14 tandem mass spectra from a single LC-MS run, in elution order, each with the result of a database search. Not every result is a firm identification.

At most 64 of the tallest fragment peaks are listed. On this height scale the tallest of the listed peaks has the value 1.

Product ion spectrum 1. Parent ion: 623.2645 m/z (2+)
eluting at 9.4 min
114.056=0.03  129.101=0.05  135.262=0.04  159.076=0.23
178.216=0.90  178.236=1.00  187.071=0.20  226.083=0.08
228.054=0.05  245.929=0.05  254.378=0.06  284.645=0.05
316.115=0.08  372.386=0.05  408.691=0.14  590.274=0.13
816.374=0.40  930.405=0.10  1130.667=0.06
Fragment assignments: 129.101 y1-H2O, 159.076 a2, 187.071 b2, 316.115 b3, 408.691 y7++, 590.274 y5, 816.374 y7, 930.405 y8
Possible peptides: {"DAENPEGEQEK": 0.90}
Intensity explained: 36%
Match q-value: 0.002

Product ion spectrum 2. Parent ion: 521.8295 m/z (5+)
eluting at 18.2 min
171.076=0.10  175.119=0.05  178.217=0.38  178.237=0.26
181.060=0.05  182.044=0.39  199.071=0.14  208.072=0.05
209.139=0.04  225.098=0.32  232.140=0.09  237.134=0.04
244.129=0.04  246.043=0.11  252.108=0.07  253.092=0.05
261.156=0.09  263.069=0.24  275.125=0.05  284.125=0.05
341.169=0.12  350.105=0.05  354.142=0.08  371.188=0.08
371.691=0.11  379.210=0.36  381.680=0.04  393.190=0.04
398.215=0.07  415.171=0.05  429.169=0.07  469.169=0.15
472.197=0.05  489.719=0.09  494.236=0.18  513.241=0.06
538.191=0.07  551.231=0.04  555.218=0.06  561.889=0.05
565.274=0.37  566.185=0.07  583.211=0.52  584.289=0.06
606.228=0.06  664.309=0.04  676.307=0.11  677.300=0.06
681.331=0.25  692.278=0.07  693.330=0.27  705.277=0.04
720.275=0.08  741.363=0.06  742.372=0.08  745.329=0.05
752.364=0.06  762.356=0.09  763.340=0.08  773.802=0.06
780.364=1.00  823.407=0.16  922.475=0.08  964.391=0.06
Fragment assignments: 225.098 b2, 244.129 y2-NH3, 252.108 int(GGH), 261.156 y2, 284.125 int(PAD), 341.169 y6++, 354.142 b3, 379.210 int(HVAA), 398.215 y3, 469.169 b4, 513.241 y4, 555.218 a5, 561.889 b15+++, 566.185 b5-NH3, 583.211 b5, 664.309 y6-NH3, 681.331 y6, 705.277 b13++, 752.364 y7, 773.802 b14++, 823.407 y8, 922.475 y9
Possible peptides: {"SHEDNPFGGHTDDHHVAAPADHNK": 0.99}
Intensity explained: 34%
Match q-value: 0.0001

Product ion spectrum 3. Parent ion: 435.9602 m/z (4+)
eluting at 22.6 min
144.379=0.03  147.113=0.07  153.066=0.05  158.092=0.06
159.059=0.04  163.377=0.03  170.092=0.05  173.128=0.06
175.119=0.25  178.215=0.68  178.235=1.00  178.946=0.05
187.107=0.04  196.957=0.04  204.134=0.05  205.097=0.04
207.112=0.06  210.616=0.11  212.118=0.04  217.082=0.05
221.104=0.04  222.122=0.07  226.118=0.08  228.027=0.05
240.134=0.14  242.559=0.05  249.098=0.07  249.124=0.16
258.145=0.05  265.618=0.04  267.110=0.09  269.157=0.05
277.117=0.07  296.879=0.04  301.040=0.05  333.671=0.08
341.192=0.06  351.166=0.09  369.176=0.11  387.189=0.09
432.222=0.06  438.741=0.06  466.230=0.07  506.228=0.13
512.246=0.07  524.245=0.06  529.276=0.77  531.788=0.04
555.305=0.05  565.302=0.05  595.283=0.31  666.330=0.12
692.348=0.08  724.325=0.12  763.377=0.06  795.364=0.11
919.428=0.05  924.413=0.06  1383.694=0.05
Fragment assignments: 158.092 y1-NH3, 175.119 y1, 240.134 b2-H2O, 258.145 b2, 333.671 y5++, 369.176 b3-H2O, 387.189 b3, 432.222 y3, 466.230 b4-H2O, 506.228 y8++, 512.246 y4-NH3, 529.276 y4, 565.302 b5-H2O, 666.330 y5, 795.364 y6, 924.413 y7
Possible peptides: {"EKEPVFSEEHPQER": 0.99}
Intensity explained: 34%
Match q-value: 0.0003

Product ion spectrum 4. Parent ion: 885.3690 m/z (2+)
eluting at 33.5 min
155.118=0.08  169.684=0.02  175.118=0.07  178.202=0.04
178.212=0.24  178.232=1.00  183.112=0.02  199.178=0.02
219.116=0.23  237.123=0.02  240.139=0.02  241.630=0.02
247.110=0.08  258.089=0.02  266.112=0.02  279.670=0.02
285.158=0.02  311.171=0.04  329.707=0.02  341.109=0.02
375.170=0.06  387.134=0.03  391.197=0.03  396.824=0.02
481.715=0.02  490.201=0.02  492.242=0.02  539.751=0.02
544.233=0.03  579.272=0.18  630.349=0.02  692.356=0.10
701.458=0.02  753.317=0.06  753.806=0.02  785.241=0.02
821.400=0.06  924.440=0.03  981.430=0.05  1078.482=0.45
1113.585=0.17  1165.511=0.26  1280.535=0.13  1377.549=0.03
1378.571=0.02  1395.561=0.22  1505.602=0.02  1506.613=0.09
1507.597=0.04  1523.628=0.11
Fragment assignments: 175.118 y1, 183.112 b2-CH4SO, 219.116 a2, 247.110 b2, 258.089 int(PC(cam)), 311.171 b3-CH4SO, 375.170 b3, 387.134 int(PC(cam)E), 391.197 y3, 490.201 b4, 492.242 y4, 539.751 y9++, 579.272 y5, 692.356 y6, 753.317 y13-H2O++, 753.806 y13-NH3++, 821.400 y7, 981.430 y8, 1078.482 y9, 1165.511 y10, 1280.535 y11, 1377.549 y12-H2O, 1395.561 y12, 1505.602 y13-H2O, 1506.613 y13-NH3, 1523.628 y13
Possible peptides: {"M(ox)VQDDSPC(cam)EISTSER": 0.99}
Intensity explained: 55%
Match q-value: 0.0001

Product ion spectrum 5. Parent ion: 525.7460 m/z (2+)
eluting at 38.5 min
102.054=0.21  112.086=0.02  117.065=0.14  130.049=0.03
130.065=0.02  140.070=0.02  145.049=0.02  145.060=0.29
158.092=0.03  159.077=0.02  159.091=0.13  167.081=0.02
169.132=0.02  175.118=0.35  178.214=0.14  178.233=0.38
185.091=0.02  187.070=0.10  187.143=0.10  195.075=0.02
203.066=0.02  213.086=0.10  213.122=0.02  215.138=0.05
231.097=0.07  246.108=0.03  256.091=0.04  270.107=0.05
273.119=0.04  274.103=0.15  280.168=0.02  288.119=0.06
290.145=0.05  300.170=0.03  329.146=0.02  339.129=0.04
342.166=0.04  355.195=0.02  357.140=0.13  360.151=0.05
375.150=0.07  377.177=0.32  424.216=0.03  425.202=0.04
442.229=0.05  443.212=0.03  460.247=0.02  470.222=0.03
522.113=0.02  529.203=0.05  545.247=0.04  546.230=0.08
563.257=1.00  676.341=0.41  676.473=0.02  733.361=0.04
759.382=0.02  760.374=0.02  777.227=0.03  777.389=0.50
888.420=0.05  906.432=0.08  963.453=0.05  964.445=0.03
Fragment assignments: 102.054 imm E, 112.086 imm R-NH3, 117.065 a2, 145.060 b2, 158.092 y1-NH3, 159.077 int(GE-CO), 159.091 imm W, 175.118 y1, 187.070 int(GE), 187.143 int(TL-CO), 203.066 int(SD), 213.086 int(ET-H2O), 215.138 int(TL), 231.097 int(ET), 246.108 a3, 256.091 b3-H2O, 270.107 int(GET-H2O), 273.119 y2-NH3, 274.103 b3, 288.119 int(GET), 290.145 y2, 300.170 int(LW), 357.140 b4-H2O, 360.151 y3-NH3, 375.150 b4, 377.177 y3, 470.222 b5-H2O, 545.247 y4-H2O, 546.230 y4-NH3, 563.257 y4, 676.341 y5, 759.382 y6-H2O, 777.389 y6, 888.420 y7-H2O, 906.432 y7, 963.453 y8
Possible peptides: {"SGETLWSDR": 0.99}
Intensity explained: 80%
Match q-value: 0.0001

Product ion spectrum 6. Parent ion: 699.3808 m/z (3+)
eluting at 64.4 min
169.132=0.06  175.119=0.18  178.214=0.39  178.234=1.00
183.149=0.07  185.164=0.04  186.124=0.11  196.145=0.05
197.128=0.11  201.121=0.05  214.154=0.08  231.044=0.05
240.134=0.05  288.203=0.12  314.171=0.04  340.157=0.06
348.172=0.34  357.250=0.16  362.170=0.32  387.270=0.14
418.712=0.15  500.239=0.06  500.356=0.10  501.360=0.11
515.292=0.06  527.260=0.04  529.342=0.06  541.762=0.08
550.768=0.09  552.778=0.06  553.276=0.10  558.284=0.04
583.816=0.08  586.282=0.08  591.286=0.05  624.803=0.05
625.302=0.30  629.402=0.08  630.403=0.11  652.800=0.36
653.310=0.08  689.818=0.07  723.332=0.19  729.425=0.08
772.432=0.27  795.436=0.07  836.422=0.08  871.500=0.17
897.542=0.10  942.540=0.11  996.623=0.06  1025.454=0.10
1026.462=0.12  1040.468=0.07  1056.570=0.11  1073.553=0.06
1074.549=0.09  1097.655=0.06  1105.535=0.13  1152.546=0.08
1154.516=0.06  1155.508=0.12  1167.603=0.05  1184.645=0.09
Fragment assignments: 357.250 y3, 362.170 b5++, 418.712 b6++, 500.239 b7++, 541.762 b8-H2O++, 550.768 b8++, 723.332 b5, 836.422 b6, 897.542 y8, 1097.655 y10
Possible peptides: {"DRQWHLYTVTDKPVPIK": 0.90}
Intensity explained: 16%
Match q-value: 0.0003

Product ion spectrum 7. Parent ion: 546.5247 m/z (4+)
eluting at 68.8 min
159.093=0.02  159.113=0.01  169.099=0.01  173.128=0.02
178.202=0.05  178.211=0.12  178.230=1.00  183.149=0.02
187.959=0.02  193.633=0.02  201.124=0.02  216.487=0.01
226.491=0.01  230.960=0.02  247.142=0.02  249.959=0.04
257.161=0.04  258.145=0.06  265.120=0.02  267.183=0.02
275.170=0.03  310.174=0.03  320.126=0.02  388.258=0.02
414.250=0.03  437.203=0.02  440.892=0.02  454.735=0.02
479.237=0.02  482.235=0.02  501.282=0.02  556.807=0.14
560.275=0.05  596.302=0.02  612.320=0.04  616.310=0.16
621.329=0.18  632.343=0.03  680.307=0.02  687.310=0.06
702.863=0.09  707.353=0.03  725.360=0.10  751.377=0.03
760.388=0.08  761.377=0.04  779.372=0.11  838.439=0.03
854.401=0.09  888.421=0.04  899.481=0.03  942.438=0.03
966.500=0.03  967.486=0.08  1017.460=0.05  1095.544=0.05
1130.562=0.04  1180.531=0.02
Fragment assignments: 159.093 imm W, 257.161 y2-H2O, 258.145 y2-NH3, 275.170 y2, 388.258 y3, 414.250 b3, 501.282 b4, 556.807 y10++, 612.320 y11-H2O++, 616.310 b5, 621.329 y11++, 702.863 y12++, 751.377 a6, 779.372 b6, 899.481 y8, 942.438 b7
Possible peptides: {"KWVSDYYEGRPGLDELQK": 0.99}
Intensity explained: 29%
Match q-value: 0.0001

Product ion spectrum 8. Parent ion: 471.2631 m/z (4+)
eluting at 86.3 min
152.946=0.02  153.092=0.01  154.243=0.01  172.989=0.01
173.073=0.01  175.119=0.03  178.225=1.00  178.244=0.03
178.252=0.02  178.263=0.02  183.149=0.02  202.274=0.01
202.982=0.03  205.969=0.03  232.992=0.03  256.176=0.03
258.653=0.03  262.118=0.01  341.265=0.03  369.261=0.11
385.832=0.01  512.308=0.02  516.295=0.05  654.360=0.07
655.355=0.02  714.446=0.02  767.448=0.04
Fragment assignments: 175.119 y1, 256.176 b2, 258.653 b4++, 341.265 a3, 369.261 b3, 516.295 b4, 654.360 y5, 767.448 y6
Possible peptides: {"RVIM(ox)PLEM(ox)ILTSYKR": 0.90}
Intensity explained: 21%
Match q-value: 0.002

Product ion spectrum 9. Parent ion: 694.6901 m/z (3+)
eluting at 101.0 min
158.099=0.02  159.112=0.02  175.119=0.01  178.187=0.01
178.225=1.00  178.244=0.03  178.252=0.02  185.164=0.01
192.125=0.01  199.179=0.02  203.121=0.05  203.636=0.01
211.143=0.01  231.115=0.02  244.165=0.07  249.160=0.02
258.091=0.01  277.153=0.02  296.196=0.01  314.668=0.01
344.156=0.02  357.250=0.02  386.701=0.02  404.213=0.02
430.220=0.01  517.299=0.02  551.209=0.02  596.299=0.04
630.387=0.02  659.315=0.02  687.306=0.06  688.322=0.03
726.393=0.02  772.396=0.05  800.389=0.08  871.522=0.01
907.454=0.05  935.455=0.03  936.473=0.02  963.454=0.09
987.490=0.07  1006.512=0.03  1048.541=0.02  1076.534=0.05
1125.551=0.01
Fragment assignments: 244.165 y2, 344.156 b5++, 357.250 y3, 430.220 b3, 659.315 a5, 687.306 b5, 772.396 a6, 800.389 b6, 907.454 y9, 935.455 a7, 963.454 b7, 1006.512 y10, 1048.541 a8, 1076.534 b8
Possible peptides: {"C(cam)RLPC(cam)IYLVDSGGAYLPK": 0.90}
Intensity explained: 28%
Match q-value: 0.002

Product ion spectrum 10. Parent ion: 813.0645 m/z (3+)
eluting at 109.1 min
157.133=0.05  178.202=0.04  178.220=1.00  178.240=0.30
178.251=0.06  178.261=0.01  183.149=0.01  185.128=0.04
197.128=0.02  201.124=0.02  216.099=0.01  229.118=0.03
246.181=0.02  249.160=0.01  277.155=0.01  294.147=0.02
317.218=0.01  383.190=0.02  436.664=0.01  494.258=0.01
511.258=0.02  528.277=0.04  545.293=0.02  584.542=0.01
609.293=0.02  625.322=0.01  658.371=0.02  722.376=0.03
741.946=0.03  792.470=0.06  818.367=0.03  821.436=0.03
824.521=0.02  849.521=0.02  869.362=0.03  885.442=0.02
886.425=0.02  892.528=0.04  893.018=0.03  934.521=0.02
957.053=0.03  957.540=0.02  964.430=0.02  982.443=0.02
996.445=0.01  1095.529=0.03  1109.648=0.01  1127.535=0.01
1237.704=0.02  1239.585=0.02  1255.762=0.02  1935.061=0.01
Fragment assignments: 201.124 a2, 229.118 b2, 294.147 y2, 494.258 y4, 545.293 y5-CH4SO, 609.293 y5, 658.371 y6-CH4SO, 722.376 y6, 821.436 y7-CH4SO, 869.362 b8, 885.442 y7, 934.521 y8-CH4SO, 964.430 b9-H2O, 982.443 b9, 1095.529 b10
Possible peptides: {"VEESGEHTILGTGELYLDSIM(ox)K": 0.90}
Intensity explained: 14%
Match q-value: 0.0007

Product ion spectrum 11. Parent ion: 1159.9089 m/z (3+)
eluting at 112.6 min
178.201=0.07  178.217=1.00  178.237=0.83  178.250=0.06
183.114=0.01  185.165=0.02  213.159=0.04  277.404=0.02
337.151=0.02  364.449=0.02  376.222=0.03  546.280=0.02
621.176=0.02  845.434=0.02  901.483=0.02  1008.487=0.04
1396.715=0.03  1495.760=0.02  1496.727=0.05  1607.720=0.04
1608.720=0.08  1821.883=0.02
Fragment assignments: 185.165 a2, 213.159 b2, 376.222 b3, 546.280 y4, 1008.487 y8, 1607.720 y14
Possible peptides: {"VLYLGAASGTTVSHVSDLVGPEGC(cam)VYAVEFSHR": 0.60, "something unlisted": 0.40}

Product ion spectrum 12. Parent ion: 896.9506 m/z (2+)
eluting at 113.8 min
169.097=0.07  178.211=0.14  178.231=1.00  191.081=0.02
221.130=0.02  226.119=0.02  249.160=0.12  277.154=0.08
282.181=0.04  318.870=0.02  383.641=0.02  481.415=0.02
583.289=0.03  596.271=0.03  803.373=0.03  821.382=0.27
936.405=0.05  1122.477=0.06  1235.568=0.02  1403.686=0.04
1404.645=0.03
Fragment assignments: 249.160 a2, 277.154 b2, 282.181 int(LPA), 583.289 int(PALWD), 596.271 y5, 803.373 y7-H2O, 821.382 y7, 936.405 y8, 1122.477 y9, 1235.568 y10
Possible peptides: {"YLLPALWDPQTSTC(cam)K": 0.99}
Intensity explained: 35%
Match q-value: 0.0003

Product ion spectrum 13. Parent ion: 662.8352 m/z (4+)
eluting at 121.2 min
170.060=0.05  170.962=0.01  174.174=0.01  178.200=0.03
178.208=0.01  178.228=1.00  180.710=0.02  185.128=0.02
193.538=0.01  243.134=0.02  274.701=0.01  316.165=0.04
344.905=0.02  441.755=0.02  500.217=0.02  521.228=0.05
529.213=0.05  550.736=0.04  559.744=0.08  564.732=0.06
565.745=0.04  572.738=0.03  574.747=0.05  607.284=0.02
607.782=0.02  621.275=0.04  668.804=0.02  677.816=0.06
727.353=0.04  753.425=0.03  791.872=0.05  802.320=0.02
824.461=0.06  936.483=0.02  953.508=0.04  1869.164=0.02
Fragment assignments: 529.213 b10++, 564.732 b11++, 621.275 b12++, 668.804 b13-H2O++, 677.816 b13++, 727.353 b14++, 753.425 y6, 791.872 b15++, 824.461 y7, 936.483 y8-NH3, 953.508 y8
Possible peptides: {"SKDSNDGSEHALLVELEALENHLK": 0.90}
Intensity explained: 22%
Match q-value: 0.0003
Source protein: Glutathione S-transferase DHAR1, mitochondrial (DHAR1, Q9FWR4)
Protein positions: 112-135
Protein's organism: Arabidopsis thaliana

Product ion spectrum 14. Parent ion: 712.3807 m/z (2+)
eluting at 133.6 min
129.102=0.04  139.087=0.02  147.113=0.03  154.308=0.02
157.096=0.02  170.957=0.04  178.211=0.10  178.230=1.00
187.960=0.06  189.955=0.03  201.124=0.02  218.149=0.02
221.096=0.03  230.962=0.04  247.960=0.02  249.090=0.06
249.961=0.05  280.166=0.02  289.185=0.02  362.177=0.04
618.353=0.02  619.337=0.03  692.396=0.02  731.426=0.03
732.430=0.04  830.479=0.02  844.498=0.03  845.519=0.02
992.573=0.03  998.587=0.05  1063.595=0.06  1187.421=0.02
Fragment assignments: 129.102 y1-H2O, 147.113 y1, 201.124 y2-NH3, 218.149 y2, 221.096 a2, 249.090 b2, 289.185 y3, 362.177 b3, 618.353 y6, 731.426 y7, 844.498 y8, 998.587 y10-CH4SO
Possible peptides: {"M(ox)TIAM(ox)LLESIAAK": 0.90}
Intensity explained: 19%
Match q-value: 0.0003

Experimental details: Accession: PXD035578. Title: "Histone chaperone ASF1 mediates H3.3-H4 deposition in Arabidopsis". Species: Arabidopsis thaliana. The study asks whether the Arabidopsis histone chaperone ASF1 works with the HIRA (H3.3) or CAF-1 (H3.1) deposition pathway. Immunoprecipitation-mass spectrometry of tagged ASF1A and ASF1B from inflorescences identified interacting proteins, alongside genetic, chromatin and transcriptomic analyses of asf1 mutants. Recorded for this sample: strain: Col-0; method: IP-MS, 140 min gradient, Orbitrap. The digesting enzyme was trypsin. Fragmented by HCD.